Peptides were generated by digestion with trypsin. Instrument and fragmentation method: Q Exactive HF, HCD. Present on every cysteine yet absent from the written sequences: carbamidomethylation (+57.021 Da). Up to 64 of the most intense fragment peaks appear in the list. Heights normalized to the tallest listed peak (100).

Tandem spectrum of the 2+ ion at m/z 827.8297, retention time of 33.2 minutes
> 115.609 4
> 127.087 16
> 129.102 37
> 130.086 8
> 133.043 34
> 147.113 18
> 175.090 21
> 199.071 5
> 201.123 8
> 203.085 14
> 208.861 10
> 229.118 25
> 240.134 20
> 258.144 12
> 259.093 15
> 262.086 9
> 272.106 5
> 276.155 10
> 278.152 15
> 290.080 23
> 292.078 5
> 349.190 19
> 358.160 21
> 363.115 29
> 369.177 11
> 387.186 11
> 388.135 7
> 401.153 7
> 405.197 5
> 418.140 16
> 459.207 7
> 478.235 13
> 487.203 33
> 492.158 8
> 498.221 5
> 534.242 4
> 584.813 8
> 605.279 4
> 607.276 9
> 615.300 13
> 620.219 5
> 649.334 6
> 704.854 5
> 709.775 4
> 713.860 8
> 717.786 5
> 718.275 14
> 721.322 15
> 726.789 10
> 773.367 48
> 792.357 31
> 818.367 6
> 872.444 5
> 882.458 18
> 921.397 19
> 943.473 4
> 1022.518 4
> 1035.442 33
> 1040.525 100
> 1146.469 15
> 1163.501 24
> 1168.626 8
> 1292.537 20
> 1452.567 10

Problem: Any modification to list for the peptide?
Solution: No, there is none to report.

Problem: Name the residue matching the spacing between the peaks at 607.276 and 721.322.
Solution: Observed 114.046, residue mass 114.043, matched to asparagine (N).

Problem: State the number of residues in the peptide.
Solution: Residue count: 14.

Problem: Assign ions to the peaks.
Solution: 147.113 y1+, 278.152 y2+, 349.190 y3+, 478.235 y4+, 607.276 y5+, 721.322 y6+, 792.357 y7+, 921.397 y8+, 1035.442 y9+, 1163.501 y10+, 1292.537 y11+, 1452.567 y12+, 726.789 y12++, 203.085 b2+, 363.115 b3+, 492.158 b4+, 620.219 b5+, 129.102 y1-H2O+, 130.086 y1-NH3+, 1146.469 y10-NH3+, 717.786 y12-H2O++, 718.275 y12-NH3++, 175.090 a2+, 418.140 int(CEQ), 133.043 imm(C(cam))

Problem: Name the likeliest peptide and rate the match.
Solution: AMCEQNEANEEAMK (secure)
Likely co-fragmented peptide: VEEEKPAVPAAEEEK/2 at m/z 827.91, with 229.118 b2+, 276.155 y2+, 358.160 b3+, 405.197 y3+, 487.203 b4+, 534.242 y4+, 605.279 y5+, 615.300 b5+, 773.367 y7+, 882.458 b8+, 943.473 y9+, 1040.525 y10+, 1168.626 y11+